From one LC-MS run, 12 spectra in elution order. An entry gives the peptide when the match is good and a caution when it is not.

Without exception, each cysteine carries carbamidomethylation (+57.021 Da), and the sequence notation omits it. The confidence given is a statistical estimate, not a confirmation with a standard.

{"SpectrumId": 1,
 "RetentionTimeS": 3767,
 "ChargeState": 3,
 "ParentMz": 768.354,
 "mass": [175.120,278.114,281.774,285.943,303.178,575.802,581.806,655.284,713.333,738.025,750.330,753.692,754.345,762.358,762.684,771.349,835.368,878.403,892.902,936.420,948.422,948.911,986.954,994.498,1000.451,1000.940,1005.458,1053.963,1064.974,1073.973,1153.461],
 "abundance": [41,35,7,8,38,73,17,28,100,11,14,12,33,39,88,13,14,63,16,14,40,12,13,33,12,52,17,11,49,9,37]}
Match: YNISREDCDRYALQSQ(deam)QR
Confidence: 65%
Runners-up: YNISREDCDRYALQSQQ(deam)R (prob. 35%)
Protein's organism: Mus musculus
Interpreted peaks for the first candidate: 713.333 (y11 2+) | 762.684 (precursor-NH3 3+) | 575.802 (y9 2+) | 878.403 (b7) | 1000.940 (b16 2+) | 1064.974 (b17 2+) | 175.120 (y1) | 948.422 (y15-NH3 2+) | 762.358 (precursor-H2O 3+) | 303.178 (y2) | 1153.461 (b9) | 278.114 (b2) | 994.498 (y8) | 655.284 (b10 2+) | 892.902 (b14 2+) | 936.420 (b15 2+) | 835.368 (y13 2+)

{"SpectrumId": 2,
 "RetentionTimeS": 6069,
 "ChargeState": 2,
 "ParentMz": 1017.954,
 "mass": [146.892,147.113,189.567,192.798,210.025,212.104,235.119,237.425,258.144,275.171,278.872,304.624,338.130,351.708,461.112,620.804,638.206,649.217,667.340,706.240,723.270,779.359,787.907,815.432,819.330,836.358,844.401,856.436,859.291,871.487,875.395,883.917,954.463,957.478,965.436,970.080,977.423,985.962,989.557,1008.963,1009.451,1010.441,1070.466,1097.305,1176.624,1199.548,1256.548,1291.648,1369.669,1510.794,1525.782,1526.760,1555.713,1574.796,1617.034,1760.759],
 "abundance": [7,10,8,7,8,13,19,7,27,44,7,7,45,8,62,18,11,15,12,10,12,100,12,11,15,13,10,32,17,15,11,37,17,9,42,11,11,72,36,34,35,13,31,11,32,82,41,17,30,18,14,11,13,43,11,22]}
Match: N(-nh3)GNPNGEGLPHWPEYDQK
Confidence: 30%
Runners-up: NGN(-nh3)PNGEGLPHWPEYDQK (prob. 30%); NGNPN(-nh3)GEGLPHWPEYDQK (prob. 10%)
Interpreted peaks for the first candidate: 779.359 (y6) | 1199.548 (y9) | 275.171 (y2) | 965.436 (y7) | 1256.548 (b12) | 883.917 (y15 2+) | 1070.466 (b11) | 1369.669 (y11) | 258.144 (y2-NH3) | 235.119 (internal PH) | 819.330 (b9-NH3) | 649.217 (b7-NH3) | 212.104 (internal NP) | 1555.713 (y13) | 836.358 (b9) | 723.270 (b8) | 875.395 (y15-NH3 2+) | 706.240 (b8-NH3) | 147.113 (y1)

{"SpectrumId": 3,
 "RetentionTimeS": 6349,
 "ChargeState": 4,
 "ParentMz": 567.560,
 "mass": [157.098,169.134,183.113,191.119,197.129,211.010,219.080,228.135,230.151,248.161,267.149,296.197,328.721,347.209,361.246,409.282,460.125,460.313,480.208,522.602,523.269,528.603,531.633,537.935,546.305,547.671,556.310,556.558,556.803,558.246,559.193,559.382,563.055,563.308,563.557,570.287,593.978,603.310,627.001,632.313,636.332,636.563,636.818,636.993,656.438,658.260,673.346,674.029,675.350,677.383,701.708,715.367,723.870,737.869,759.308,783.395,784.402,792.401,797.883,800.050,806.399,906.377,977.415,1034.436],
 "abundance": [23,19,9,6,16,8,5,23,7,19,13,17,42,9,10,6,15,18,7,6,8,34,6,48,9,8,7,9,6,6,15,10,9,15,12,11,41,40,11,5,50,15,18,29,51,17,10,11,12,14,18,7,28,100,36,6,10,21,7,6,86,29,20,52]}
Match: RFLEEATRVS(fo)QEHPVVLTK
Confidence: 55%
Runners-up: RFLEEAT(fo)RVSQEHPVVLTK (prob. 25%)
Protein's organism: Mus musculus
Interpreted peaks for the first candidate: 737.869 (b12 2+) | 806.399 (b13 2+) | 656.438 (y6) | 636.332 (b16 3+) | 537.935 (b13 3+) | 328.721 (y6 2+) | 603.310 (b15 3+) | 169.134 (internal PV-CO) | 248.161 (y2) | 460.313 (y4) | 296.197 (internal PVV) | 197.129 (internal PV) | 563.308 (precursor-NH3 4+) | 675.350 (b5) | 563.557 (precursor-NH3 4+ isotope) | 570.287 (b14 3+) | 674.029 (b17 3+) | 673.346 (b11 2+) | 361.246 (y3) | 559.382 (y5) | 563.055 (precursor-H2O 4+) | 546.305 (b4) | 797.883 (b13-NH3 2+) | 230.151 (y2-H2O) | 531.633 (y14 3+) | 409.282 (internal PVVL)

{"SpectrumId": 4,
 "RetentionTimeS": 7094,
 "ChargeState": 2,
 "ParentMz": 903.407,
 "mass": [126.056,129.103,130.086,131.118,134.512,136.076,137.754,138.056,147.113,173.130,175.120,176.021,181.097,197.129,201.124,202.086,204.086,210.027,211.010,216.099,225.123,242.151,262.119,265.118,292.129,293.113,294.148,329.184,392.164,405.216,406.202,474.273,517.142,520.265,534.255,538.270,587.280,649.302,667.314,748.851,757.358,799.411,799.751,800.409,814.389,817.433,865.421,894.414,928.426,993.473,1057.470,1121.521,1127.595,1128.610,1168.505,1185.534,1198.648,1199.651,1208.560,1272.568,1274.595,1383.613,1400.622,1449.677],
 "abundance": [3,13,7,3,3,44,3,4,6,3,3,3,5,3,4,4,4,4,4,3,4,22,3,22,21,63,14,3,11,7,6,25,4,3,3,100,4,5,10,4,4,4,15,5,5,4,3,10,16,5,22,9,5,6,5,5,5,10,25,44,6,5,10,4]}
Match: YQ(deam)LQSQENFEPFM(ox)K
Confidence: 98%
PTMs: deamidation on Q2 and oxidation on M13
Intensity explained: 75%
Protein's organism: Mus musculus
Interpreted peaks: 538.270 (y4) | 293.113 (b2) | 1272.568 (y10) | 136.076 (immonium Y) | 474.273 (y4-CH4SO) | 1208.560 (y10-CH4SO) | 265.118 (a2) | 1057.470 (y8) | 242.151 (internal LQ) | 928.426 (y7) | 294.148 (y2) | 129.103 (y1-H2O) | 392.164 (internal PFM(ox)) | 667.314 (y5) | 1400.622 (y11) | 894.414 (precursor-H2O 2+) | 130.086 (y1-NH3) | 147.113 (y1) | 406.202 (b3) | 1185.534 (y9) | 649.302 (y5-H2O) | 993.473 (y8-CH4SO) | 814.389 (y6) | 1383.613 (y11-NH3) | 1168.505 (y9-NH3) | 748.851 (y12-NH3 2+) | 757.358 (y12 2+) | 216.099 (internal QS) | 534.255 (b4) | 262.119 (internal NF) | 329.184 (internal LQS)

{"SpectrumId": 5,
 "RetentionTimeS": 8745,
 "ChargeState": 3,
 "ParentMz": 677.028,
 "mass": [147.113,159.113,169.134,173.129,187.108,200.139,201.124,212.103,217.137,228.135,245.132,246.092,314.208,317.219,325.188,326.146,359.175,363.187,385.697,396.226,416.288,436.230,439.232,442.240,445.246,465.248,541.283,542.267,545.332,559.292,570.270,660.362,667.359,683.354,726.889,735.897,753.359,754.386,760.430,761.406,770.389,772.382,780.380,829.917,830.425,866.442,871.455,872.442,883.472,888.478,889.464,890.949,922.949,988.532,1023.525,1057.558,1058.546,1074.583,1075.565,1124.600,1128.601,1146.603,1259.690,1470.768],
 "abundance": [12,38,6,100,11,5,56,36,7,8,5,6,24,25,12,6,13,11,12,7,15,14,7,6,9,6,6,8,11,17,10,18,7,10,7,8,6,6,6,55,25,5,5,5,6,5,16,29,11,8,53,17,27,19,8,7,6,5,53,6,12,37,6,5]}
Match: TVLMNPNIASVQTN(deam)EVGLK
Confidence: 99%
PTMs: deamidation on N14
Intensity explained: 83%
Protein's organism: Mus musculus
Interpreted peaks: 173.129 (a2) | 201.124 (b2) | 761.406 (y7) | 1075.565 (y10) | 889.464 (y8) | 159.113 (y3 2+) | 1146.603 (y11) | 212.103 (internal NP) | 872.442 (y8-NH3) | 770.389 (b7) | 317.219 (y3) | 314.208 (b3) | 988.532 (y9) | 660.362 (y6) | 559.292 (b5) | 871.455 (y8-H2O) | 416.288 (y4) | 436.230 (y8-H2O 2+) | 359.175 (internal LMN) | 1128.601 (y11-H2O) | 325.188 (internal PNI) | 147.113 (y1) | 545.332 (y5) | 883.472 (b8) | 187.108 (internal SV) | 445.246 (b4) | 735.897 (y14 2+) | 542.267 (b5-NH3) | 228.135 (internal NI) | 1023.525 (b10-H2O) | 396.226 (internal PNIA) | 217.137 (internal LM-CO) | 726.889 (y14-H2O 2+) | 1057.558 (y10-H2O) | 439.232 (internal NPNI) | 753.359 (b7-NH3) | 326.146 (internal NPN) | 1259.690 (y12) | 1058.546 (y10-NH3) | 246.092 (internal MN) | 541.283 (b5-H2O) | 200.139 (internal NI-CO) | 866.442 (b8-NH3) | 245.132 (internal LM)

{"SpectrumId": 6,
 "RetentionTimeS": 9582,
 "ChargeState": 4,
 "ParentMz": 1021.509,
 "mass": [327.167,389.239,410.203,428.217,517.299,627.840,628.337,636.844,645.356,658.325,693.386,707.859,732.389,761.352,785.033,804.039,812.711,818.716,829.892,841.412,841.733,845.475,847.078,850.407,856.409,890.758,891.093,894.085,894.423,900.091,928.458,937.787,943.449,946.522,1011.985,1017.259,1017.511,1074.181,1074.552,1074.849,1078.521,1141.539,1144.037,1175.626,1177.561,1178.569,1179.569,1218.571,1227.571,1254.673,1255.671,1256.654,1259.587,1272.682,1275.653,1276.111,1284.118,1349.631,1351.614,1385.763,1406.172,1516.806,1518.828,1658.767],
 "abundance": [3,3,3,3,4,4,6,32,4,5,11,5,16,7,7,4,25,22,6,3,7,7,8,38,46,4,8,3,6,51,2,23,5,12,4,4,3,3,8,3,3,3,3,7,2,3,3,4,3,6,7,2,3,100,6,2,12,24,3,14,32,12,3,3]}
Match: no confident match

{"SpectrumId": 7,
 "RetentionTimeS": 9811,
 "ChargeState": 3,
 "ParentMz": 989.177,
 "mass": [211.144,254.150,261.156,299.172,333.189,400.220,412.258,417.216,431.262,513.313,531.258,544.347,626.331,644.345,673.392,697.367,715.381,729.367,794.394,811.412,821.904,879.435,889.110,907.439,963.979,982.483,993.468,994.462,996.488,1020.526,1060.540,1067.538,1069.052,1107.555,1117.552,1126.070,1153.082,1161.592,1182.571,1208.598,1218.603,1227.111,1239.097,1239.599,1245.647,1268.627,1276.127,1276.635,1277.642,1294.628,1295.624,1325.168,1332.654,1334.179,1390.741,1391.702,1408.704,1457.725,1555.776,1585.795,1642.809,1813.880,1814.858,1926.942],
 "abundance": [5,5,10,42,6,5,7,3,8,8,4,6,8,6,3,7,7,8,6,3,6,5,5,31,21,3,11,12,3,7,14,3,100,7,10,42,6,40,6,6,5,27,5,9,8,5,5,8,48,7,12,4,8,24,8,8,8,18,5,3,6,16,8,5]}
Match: GQILTMANPIIGNGGAPDT(fo)TARDELGLNK
Confidence: 45%
Runners-up: GQILTMANPIIGNGGAPDTT(fo)ARDELGLNK (prob. 45%)
Protein's organism: Mus musculus
Interpreted peaks for the first candidate: 1069.052 (y21 2+) | 1277.642 (y25 2+) | 299.172 (b3) | 1126.070 (y22 2+) | 1161.592 (y23 2+) | 907.439 (y18 2+) | 1227.111 (y24 2+) | 1334.179 (y26 2+) | 963.979 (y19 2+) | 1457.725 (y13) | 1813.880 (y18) | 1060.540 (y21-NH3 2+) | 1117.552 (y22-NH3 2+) | 261.156 (y2) | 626.331 (b6-H2O) | 1245.647 (y11) | 729.367 (y13 2+) | 431.262 (y4) | 715.381 (b7) | 412.258 (b4) | 1020.526 (y20 2+) | 697.367 (b7-H2O) | 644.345 (b6) | 1642.809 (y16) | 544.347 (y5) | 821.904 (y16 2+) | 1153.082 (y23-NH3 2+) | 1926.942 (y19) | 1218.603 (y24-NH3 2+) | 1268.627 (y25-H2O 2+) | 211.144 (internal PI) | 1325.168 (y26-H2O 2+) | 417.216 (internal LTMA) | 811.412 (b8-H2O) | 673.392 (y6) | 1585.795 (y15)

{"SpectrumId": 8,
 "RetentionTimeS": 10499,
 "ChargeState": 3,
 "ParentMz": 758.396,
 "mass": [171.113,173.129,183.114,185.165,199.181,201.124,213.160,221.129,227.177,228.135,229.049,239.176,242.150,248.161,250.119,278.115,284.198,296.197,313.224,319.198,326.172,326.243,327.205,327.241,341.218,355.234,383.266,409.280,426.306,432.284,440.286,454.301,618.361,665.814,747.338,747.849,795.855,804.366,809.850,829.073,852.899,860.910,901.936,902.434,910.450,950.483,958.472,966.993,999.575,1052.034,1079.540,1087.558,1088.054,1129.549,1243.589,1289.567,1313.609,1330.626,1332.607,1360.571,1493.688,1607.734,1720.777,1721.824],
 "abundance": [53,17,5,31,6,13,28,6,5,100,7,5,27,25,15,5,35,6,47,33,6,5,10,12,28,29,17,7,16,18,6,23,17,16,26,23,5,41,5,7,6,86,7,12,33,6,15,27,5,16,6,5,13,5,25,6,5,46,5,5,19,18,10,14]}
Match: VAGLLVLNYSND(-h2o)YNHWLATK
Confidence: 85%
PTMs: dehydration on D12
Intensity explained: 84%
Protein's organism: Mus musculus
Interpreted peaks: 228.135 (b3) | 860.910 (y14 2+) | 171.113 (b2) | 313.224 (a4) | 1330.626 (y11) | 804.366 (y13 2+) | 284.198 (internal GLL) | 910.450 (y15 2+) | 319.198 (y3) | 185.165 (internal LV-CO) | 355.234 (internal AGLL) | 213.160 (internal LV) | 341.218 (b4) | 966.993 (y16 2+) | 242.150 (internal AGL) | 747.338 (y12 2+) | 1243.589 (y10) | 248.161 (y2) | 454.301 (b5) | 1493.688 (y12) | 432.284 (y4) | 1607.734 (y13) | 383.266 (internal GLLV) | 618.361 (y5) | 665.814 (y11 2+) | 1052.034 (y18 2+) | 426.306 (a5) | 958.472 (y16-NH3 2+) | 250.119 (internal NY-CO) | 1088.054 (y19 2+ isotope) | 902.434 (y15-NH3 2+ isotope) | 327.205 (internal VLN) | 901.936 (y15-NH3 2+) | 199.181 (internal LL-CO) | 440.286 (internal LVLN) | 795.855 (y13-NH3 2+) | 1087.558 (y19 2+) | 278.115 (internal NY) | 1313.609 (y11-NH3) | 326.243 (internal LLV) | 1129.549 (y9) | 227.177 (internal LL)

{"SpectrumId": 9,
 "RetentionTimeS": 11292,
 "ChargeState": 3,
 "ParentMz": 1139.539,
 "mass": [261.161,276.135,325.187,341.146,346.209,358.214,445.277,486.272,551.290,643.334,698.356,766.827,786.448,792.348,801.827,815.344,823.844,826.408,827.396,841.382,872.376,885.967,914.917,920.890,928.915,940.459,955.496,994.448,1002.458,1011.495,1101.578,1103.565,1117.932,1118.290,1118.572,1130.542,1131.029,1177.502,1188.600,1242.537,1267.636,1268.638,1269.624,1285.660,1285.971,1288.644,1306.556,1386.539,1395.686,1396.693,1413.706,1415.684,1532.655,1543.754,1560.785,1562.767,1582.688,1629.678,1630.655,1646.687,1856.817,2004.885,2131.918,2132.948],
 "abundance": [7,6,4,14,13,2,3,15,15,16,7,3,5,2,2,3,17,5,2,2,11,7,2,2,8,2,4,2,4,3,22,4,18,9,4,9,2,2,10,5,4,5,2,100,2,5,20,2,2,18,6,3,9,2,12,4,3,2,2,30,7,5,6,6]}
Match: FILDGW(diox)HEM(ox)EPENPLFQPSPSMNNLVAQK
Confidence: 75%
Interpreted peaks: 1285.660 (y12) | 1646.687 (b13) | 1101.578 (y10) | 1306.556 (b10) | 1396.693 (y13-NH3) | 823.844 (b13 2+) | 643.334 (y12 2+) | 486.272 (internal PLFQ) | 551.290 (y10 2+) | 341.146 (internal PEN) | 346.209 (y3) | 1560.785 (y14) | 872.376 (b14 2+) | 1188.600 (y11) | 1532.655 (b12) | 928.915 (b15 2+) | 885.967 (y16 2+) | 698.356 (y13-H2O 2+) | 1856.817 (b15) | 261.161 (b2) | 1413.706 (y13) | 276.135 (internal FQ) | 1268.638 (y12-NH3) | 786.448 (y7) | 1002.458 (b16 2+) | 1267.636 (y12-H2O) | 325.187 (internal NPL) | 1582.688 (b13-CH4SO) | 815.344 (b13-NH3 2+) | 766.827 (b12 2+) | 445.277 (y4) | 1629.678 (b13-NH3) | 358.214 (internal PLF) | 1177.502 (b9) | 1543.754 (y14-NH3)

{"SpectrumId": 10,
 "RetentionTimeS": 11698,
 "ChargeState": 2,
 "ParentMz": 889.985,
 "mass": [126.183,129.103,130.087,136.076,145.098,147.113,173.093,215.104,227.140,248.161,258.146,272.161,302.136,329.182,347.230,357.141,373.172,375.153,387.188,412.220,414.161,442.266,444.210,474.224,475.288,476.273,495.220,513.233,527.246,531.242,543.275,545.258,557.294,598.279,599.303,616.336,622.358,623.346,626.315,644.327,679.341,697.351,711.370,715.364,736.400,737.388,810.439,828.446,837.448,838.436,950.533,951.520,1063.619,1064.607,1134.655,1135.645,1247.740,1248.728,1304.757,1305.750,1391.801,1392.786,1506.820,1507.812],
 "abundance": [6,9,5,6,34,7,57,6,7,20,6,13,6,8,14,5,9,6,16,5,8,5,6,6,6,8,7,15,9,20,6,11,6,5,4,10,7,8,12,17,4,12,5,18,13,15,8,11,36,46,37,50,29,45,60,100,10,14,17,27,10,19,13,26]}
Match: TAVDSGIALLTNFQ(deam)VTK
Confidence: 50%
Runners-up: TAVDSGIALLTN(deam)FQVTK (prob. 40%); TAVDSGIALLTNFQVTK selected as M+1 (prob. 10%)
Protein's organism: Mus musculus
Interpreted peaks for the first candidate: 1135.645 (y10) | 173.093 (b2) | 951.520 (y8) | 838.436 (y7) | 1064.607 (y9) | 145.098 (a2) | 1305.750 (y12) | 1507.812 (y14) | 248.161 (y2) | 531.242 (b6) | 1392.786 (y13) | 715.364 (b8) | 644.327 (b7) | 387.188 (b4) | 737.388 (y6) | 513.233 (b6-H2O) | 347.230 (y3) | 1248.728 (y11) | 272.161 (b3) | 697.351 (b8-H2O) | 626.315 (b7-H2O) | 828.446 (b9) | 616.336 (a7) | 373.172 (internal AVDS) | 129.103 (y1-H2O) | 623.346 (y5) | 810.439 (b9-H2O) | 329.182 (internal LTN) | 476.273 (y4) | 147.113 (y1) | 474.224 (b5) | 215.104 (internal VD) | 302.136 (internal VDS) | 258.146 (internal SGI) | 442.266 (internal LLTN) | 130.087 (y1-NH3)

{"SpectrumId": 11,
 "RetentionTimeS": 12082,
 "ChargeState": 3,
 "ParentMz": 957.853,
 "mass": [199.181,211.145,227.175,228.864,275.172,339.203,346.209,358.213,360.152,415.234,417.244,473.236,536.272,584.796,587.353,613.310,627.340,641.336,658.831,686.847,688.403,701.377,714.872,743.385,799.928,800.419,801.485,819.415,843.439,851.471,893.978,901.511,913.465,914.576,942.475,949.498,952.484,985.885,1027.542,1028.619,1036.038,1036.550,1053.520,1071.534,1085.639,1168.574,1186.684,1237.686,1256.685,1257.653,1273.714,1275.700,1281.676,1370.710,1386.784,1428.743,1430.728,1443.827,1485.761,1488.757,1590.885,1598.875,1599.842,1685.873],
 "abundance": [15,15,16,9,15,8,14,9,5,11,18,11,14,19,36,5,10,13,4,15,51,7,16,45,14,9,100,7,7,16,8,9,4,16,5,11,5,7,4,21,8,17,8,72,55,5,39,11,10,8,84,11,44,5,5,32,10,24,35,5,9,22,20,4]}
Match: ILESDRK(succ)EPLFGISTGNIITGLAAGAK
Confidence: 85%
PTMs: succinylation on K7
Intensity explained: 79%
Protein's organism: Mus musculus
Interpreted peaks: 801.485 (y9) | 1273.714 (y14) | 1071.534 (b8) | 1085.639 (y12) | 688.403 (y8) | 743.385 (b12 2+) | 1281.676 (b10) | 1186.684 (y13) | 587.353 (y7) | 1485.761 (b12) | 1428.743 (b11) | 1443.827 (y16) | 1028.619 (y11) | 584.796 (b9 2+) | 417.244 (y5) | 914.576 (y10) | 714.872 (b11 2+) | 227.175 (b2) | 275.172 (y3) | 211.145 (internal PL) | 199.181 (a2) | 346.209 (y4) | 536.272 (b8 2+) | 799.928 (b13 2+) | 641.336 (b10 2+) | 415.234 (internal PLFG) | 1256.685 (y14-NH3) | 1590.885 (y17) | 358.213 (internal PLF) | 1036.038 (b18 2+) | 893.978 (b15 2+) | 1053.520 (b8-H2O) | 843.439 (b14 2+) | 360.152 (internal STGN) | 1386.784 (y15) | 942.475 (b7) | 1168.574 (b9) | 1027.542 (b18-NH3 2+) | 913.465 (b16-H2O 2+) | 1685.873 (b14)

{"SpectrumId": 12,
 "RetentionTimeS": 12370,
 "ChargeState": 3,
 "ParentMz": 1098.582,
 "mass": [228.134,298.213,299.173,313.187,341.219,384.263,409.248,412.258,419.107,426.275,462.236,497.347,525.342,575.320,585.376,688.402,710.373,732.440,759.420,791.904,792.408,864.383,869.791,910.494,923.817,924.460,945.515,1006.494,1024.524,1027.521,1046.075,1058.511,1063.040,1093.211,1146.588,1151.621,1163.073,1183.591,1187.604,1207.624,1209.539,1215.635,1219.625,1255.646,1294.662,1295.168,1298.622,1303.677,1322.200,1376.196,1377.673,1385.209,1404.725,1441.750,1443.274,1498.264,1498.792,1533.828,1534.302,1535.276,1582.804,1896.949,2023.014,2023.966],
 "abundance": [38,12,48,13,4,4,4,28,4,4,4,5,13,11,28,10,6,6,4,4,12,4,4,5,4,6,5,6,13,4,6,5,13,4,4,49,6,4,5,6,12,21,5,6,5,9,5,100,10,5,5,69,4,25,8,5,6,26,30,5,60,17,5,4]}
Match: VQALIYPALQ(deam)ALDTNVPSQQEGSHFPVLTR
Confidence: 90%
PTMs: deamidation on Q10
Intensity explained: 66%
Protein's organism: Mus musculus
Interpreted peaks: 1303.677 (y24 2+) | 1385.209 (y25 2+) | 1582.804 (y14) | 299.173 (b3) | 228.134 (b2) | 585.376 (y5) | 412.258 (b4) | 1533.828 (y28 2+) | 1441.750 (y26 2+) | 1896.949 (y17) | 1063.040 (y19 2+) | 313.187 (internal QAL) | 525.342 (b5) | 298.213 (internal ALI) | 688.402 (b6) | 1295.168 (y24-NH3 2+) | 732.440 (y6) | 1163.073 (y21 2+) | 1498.792 (b14) | 1006.494 (y18 2+) | 497.347 (a5) | 1219.625 (y22 2+) | 1294.662 (y24-H2O 2+) | 1498.264 (y27 2+) | 1376.196 (y25-H2O 2+) | 384.263 (a4) | 791.904 (y14 2+) | 426.275 (internal QALI)

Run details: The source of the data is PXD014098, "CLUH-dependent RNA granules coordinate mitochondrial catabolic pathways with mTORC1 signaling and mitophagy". Species of origin: Mus musculus. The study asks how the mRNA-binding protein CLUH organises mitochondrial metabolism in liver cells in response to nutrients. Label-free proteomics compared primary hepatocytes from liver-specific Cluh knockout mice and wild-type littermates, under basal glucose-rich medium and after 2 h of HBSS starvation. Sample details: material: primary hepatocytes; genotype: liver-specific Cluh knockout. Proteolysis: trypsin. The instrument in this experiment was Q Exactive; ions were fragmented by HCD.